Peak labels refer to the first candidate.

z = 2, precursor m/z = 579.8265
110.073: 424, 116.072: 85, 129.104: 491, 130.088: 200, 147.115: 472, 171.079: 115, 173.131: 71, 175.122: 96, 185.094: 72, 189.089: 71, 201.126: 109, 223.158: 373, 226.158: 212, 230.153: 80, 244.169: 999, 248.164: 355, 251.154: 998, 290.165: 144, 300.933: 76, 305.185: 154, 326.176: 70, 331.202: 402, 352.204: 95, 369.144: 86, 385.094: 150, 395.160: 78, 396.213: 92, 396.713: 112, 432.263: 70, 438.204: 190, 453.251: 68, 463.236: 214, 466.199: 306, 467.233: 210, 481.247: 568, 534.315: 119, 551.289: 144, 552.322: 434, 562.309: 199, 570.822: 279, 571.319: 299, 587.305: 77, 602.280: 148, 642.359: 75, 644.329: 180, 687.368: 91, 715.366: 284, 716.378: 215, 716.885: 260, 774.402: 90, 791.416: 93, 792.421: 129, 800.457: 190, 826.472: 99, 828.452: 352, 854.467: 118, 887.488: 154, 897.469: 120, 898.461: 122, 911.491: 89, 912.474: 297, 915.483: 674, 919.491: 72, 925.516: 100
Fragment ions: y2 at 244.169, b8 at 915.483, y1-H2O at 129.104, y1 at 147.115, y3 at 331.202, b7 at 828.452, precursor-NH3++ at 571.319, b6 at 715.366, precursor-H2O++ at 570.822, y2-H2O at 226.158, y1-NH3 at 130.088, a7 at 800.457, a8 at 887.488, b5 at 602.280, b8-NH3 at 898.461, b8-H2O at 897.469, a6 at 687.368
Assignment: RGQEMIISPK
Assignment confidence: 99%
Competing matches: -
PTMs: none; Chemical formula: C49H87N15O15S; Monoisotopic mass: 1157.6227 Da; Matched intensity: 40%; Organism: Carnobacterium divergens; Measured neutral mass: 1157.638 Da; Stretches of unproven order: R1-M5

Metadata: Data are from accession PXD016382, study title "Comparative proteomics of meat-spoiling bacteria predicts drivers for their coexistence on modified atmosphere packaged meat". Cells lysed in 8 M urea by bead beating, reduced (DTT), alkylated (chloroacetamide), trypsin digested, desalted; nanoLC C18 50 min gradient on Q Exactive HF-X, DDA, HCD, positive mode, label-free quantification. Conditions of this sample: material: bacterial cells; medium: meat simulation medium; time: exponential growth phase. The protease here was trypsin. The fragmentation method was HCD, and the measurements were made on Q Exactive HF-X.